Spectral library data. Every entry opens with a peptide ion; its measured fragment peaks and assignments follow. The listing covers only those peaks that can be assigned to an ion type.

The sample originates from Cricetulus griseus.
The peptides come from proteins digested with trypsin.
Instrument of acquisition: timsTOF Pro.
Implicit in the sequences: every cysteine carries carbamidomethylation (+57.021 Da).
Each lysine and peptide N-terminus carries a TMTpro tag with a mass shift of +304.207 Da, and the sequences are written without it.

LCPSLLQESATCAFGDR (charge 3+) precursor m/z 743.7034
875.499|999 <b5>
578.326|862 <b2>
762.409|711 <b4>
984.414|538 <y9>
418.296|418 <b1>
826.348|379 <y7>
897.383|371 <y8>
1113.458|356 <y10>
725.299|246 <y6>
1241.526|224 <y11>
988.577|193 <b6>
494.233|176 <y4>
734.410|161 <a4>
565.271|153 <y5>
550.330|60 <a2>
Certainty: secure

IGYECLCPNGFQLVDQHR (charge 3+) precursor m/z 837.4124
767.420|999 <b4>
1310.659|838 <y11>
927.455|743 <b5>
136.076|520 <imm. Y>
1040.536|439 <b6>
175.120|416 <y1>
110.073|343 <imm. H>
120.081|335 <imm. F>
654.328|309 <y5>
638.380|305 <b3>
1200.569|267 <b7>
895.470|264 <y7>
1099.574|214 <y9>
440.231|178 <y3>
1293.637|174 <y11-17>
1470.683|157 <y12>
555.263|152 <y4>
475.316|149 <b2>
1042.542|148 <y8>
423.211|120 <y3-17>
418.297|95 <b1>
1468.700|89 <b10>
899.461|76 <a5>
1453.652|75 <y12-17>
878.446|71 <y7-17>
1213.613|71 <y10>
1172.572|64 <a7>
1012.540|57 <a6>
610.384|46 <a3>
371.174|42 <internal-LCP>
269.127|39 <y4-18^2+>
Certainty: secure